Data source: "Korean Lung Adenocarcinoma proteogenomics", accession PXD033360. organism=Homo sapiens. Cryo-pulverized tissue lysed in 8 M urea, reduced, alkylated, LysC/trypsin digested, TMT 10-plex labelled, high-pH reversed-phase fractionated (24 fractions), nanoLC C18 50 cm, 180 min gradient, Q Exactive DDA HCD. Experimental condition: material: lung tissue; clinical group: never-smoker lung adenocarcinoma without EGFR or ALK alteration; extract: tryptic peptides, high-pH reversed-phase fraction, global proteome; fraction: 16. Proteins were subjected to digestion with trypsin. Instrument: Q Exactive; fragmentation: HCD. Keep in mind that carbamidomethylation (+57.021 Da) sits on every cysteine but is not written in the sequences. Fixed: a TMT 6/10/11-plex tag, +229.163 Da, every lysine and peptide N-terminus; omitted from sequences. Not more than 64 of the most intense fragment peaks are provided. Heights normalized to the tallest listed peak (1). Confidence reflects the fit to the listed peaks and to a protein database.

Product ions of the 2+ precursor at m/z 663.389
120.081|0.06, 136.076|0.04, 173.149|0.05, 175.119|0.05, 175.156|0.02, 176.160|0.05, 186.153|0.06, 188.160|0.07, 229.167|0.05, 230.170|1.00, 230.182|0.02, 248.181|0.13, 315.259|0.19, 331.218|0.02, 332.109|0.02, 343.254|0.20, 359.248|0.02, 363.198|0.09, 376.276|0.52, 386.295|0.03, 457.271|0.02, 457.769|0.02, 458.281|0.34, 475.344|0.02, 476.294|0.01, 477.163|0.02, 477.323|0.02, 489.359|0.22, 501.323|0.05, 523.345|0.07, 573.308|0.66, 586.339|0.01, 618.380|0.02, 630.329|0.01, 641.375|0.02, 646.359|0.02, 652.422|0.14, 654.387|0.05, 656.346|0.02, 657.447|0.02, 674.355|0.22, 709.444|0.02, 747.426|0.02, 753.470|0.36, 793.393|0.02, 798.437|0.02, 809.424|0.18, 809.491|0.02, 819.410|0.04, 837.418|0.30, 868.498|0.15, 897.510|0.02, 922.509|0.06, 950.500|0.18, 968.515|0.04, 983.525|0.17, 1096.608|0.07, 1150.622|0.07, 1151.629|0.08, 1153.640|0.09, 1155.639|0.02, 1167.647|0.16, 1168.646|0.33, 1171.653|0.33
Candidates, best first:
1) LDDTYIK: 0.99
Theoretical neutral mass: 1324.7644 Da | Share of listed intensity explained: 69% | Cleavages seen: 6 of 6 | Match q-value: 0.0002 | Protein: DnaJ homolog subfamily C member 7 (DNAJC7, Q99615) | Taxon: Homo sapiens | Residues whose order the peaks leave open: none
Explained peaks:
120.081|0.06 <none>, 136.076|0.04 <immonium Y>, 173.149|0.05 <none>, 175.119|0.05 <none>, 175.156|0.02 <none>, 176.160|0.05 <none>, 186.153|0.06 <none>, 188.160|0.07 <none>, 229.167|0.05 <none>, 230.170|1.00 <tag ion>, 230.182|0.02 <none>, 248.181|0.13 <none>, 315.259|0.19 <a1+>, 331.218|0.02 <none>, 332.109|0.02 <DDT internal>, 343.254|0.20 <b1+>, 359.248|0.02 <y1-NH3+>, 363.198|0.09 <none>, 376.276|0.52 <y1+>, 386.295|0.03 <none>, 457.271|0.02 <none>, 457.769|0.02 <none>, 458.281|0.34 <b2+>, 475.344|0.02 <none>, 476.294|0.01 <none>, 477.163|0.02 <none>, 477.323|0.02 <none>, 489.359|0.22 <y2+>, 501.323|0.05 <none>, 523.345|0.07 <none>, 573.308|0.66 <b3+>, 586.339|0.01 <none>, 618.380|0.02 <none>, 630.329|0.01 <none>, 641.375|0.02 <none>, 646.359|0.02 <a4+>, 652.422|0.14 <y3+>, 654.387|0.05 <parent-H2O++>, 656.346|0.02 <b4-H2O+>, 657.447|0.02 <none>, 674.355|0.22 <b4+>, 709.444|0.02 <none>, 747.426|0.02 <none>, 753.470|0.36 <y4+>, 793.393|0.02 <none>, 798.437|0.02 <none>, 809.424|0.18 <a5+>, 809.491|0.02 <none>, 819.410|0.04 <b5-H2O+>, 837.418|0.30 <b5+>, 868.498|0.15 <y5+>, 897.510|0.02 <none>, 922.509|0.06 <a6+>, 950.500|0.18 <b6+>, 968.515|0.04 <none>, 983.525|0.17 <y6+>, 1096.608|0.07 <none>, 1150.622|0.07 <none>, 1151.629|0.08 <none>, 1153.640|0.09 <none>, 1155.639|0.02 <none>, 1167.647|0.16 <none>, 1168.646|0.33 <none>, 1171.653|0.33 <none>